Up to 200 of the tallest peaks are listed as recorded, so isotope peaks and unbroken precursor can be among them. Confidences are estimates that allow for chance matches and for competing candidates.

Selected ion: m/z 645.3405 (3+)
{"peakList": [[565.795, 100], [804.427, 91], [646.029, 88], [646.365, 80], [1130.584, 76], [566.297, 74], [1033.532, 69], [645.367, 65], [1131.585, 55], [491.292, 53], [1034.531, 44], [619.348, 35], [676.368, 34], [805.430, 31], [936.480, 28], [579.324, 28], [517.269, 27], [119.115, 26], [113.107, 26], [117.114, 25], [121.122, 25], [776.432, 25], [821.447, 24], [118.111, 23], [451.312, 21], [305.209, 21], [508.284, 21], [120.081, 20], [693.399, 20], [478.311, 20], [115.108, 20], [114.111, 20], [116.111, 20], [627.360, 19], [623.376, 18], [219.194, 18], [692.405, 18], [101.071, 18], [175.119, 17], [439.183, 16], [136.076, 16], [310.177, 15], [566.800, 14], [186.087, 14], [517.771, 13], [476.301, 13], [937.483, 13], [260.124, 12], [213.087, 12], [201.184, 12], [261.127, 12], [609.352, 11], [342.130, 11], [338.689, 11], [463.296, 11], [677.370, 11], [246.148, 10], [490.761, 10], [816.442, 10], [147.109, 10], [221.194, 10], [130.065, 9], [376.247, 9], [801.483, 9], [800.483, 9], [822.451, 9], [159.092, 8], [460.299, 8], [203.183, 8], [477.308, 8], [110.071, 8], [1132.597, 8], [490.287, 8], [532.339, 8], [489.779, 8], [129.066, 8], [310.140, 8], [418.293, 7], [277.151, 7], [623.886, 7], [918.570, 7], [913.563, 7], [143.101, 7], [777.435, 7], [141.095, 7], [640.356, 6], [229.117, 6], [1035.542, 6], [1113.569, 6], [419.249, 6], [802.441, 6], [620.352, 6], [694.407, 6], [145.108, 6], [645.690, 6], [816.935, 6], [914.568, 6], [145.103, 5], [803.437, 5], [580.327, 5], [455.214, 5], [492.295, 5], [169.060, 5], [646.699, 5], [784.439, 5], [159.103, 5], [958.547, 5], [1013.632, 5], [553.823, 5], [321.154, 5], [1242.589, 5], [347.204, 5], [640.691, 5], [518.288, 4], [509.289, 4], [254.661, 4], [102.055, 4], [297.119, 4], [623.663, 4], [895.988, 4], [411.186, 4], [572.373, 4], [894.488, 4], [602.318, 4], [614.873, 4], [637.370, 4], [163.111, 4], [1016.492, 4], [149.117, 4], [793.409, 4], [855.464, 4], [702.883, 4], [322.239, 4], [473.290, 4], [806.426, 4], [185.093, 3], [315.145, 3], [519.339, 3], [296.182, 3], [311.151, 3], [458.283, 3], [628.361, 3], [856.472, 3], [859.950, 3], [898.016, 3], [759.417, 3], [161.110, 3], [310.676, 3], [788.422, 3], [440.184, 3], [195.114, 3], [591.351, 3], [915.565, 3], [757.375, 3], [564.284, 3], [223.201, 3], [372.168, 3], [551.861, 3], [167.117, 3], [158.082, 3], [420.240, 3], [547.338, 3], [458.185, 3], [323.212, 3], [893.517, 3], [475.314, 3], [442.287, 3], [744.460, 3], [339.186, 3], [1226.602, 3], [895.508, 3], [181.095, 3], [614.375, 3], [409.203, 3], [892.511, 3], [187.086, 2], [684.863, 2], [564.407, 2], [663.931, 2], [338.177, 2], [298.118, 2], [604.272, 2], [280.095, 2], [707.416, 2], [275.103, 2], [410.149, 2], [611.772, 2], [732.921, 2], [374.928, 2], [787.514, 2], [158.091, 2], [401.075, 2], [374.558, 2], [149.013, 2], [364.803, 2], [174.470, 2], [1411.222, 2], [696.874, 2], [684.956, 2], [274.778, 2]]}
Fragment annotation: 175.12 = y1 +R; 338.18 = y2 +Y; 508.28 = y4 +GL; 579.32 = y5 +A; 692.41 = y6 +L; 821.45 = y7 +E; 936.48 = y8 +D; 1033.53 = y9 +P; 517.27 = y9++; 1130.58 = y10 +P; 565.80 = y10++; 491.29 = b1 +(itraq8)-W; 619.35 = b2 +Q; 676.37 = b3 +G; 804.43 = b4 +Q; 1113.57 = b7 +PPD; 1242.59 = b8 +E; 158.09 = y1-NH3; 321.15 = y2-NH3; 1016.49 = y9-NH3; 602.32 = b2-NH3; 463.30 = a1; 591.35 = a2; 776.43 = a4; 129.07 = internal-AG; 167.12 = internal-PP-CO; 185.09 = internal-PD-CO; 186.09 = internal-QG; 195.11 = internal-PP; 213.09 = internal-PD; 310.14 = internal-PPD; 342.13 = internal-PDE; 439.18 = internal-PPDE; 455.21 = internal-PDEL; 101.07 = imm Q; 102.06 = imm E; 136.08 = imm Y; 159.09 = imm W; 113.11 = reporter; 114.11 = reporter; 115.11 = reporter; 116.11 = reporter; 117.11 = reporter; 118.11 = reporter; 119.12 = reporter; 121.12 = reporter; 440.18 = internal-PPDE isotope; 492.30 = b1 isotope; 509.29 = y4 isotope; 517.77 = y9++ isotope; 566.30 = y10++ isotope; 566.80 = y10++ 2nd isotope; 580.33 = y5 isotope; 620.35 = b2 isotope; 677.37 = b3 isotope; 777.44 = a4 isotope; 805.43 = b4 isotope; 806.43 = b4 2nd isotope; 822.45 = y7 isotope; 937.48 = y8 isotope; 1034.53 = y9 isotope; 1035.54 = y9 2nd isotope; 1131.59 = y10 isotope; 1132.60 = y10 2nd isotope
Putative peptide: (itraq8)-WQGQPPDELAGLYR 0.99
Share of listed intensity explained: 57%; Backbone bonds with an ion: 12 of 13

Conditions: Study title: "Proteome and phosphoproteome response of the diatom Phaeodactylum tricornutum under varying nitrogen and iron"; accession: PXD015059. The sample was prepared from Phaeodactylum tricornutum. Recorded for this sample: material: cells. Peptides were produced with trypsin as the protease. The data come from LTQ Orbitrap Velos.